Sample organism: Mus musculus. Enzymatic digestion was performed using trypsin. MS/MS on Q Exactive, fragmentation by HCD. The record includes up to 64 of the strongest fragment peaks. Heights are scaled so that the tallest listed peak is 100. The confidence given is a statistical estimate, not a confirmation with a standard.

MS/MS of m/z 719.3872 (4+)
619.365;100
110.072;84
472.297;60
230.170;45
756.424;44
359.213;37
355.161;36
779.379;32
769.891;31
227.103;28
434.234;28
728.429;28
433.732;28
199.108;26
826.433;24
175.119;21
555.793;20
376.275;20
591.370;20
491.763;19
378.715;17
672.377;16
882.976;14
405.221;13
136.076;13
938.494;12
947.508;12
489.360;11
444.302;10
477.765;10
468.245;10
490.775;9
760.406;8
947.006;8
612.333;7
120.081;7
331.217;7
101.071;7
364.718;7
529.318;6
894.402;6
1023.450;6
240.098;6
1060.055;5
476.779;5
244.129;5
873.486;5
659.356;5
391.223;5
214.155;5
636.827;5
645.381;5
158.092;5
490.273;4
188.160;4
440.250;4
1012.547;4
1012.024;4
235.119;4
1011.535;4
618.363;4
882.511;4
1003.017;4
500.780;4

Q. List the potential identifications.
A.
- (tmt)-Q(deam)LFHPEQLITGK(tmt)EDAANNYAR, probability 0.99

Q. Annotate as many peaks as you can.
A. imm(Q) 101.071, imm(H) 110.072, imm(F) 120.081, imm(Y) 136.076, y1-NH3 158.092, y1 175.119, int(PE-CO) 199.108, int(PE) 227.103, intact tag 230.170, int(HP) 235.119, a1 331.217, int(PEQ) 355.161, b1 359.213, b4++ 378.715, a2 444.302, int(PEQL) 468.245, b2 472.297, b6++ 491.763, b7++ 555.793, a3 591.370, b8++ 612.333, b3 619.365, int(TGK(tmt)E) 645.381, int(GK(tmt)ED) 659.356, a4 728.429, b4 756.424, y12++ 769.891, y7 779.379, y13++ 826.433, y14++ 882.976, y8 894.402, y15-NH3++ 938.494, y15++ 947.006, y15++ 13C 947.508, y16-NH3++ 1003.017, y16++ 1011.535, y9 1023.450, y17++ 1060.055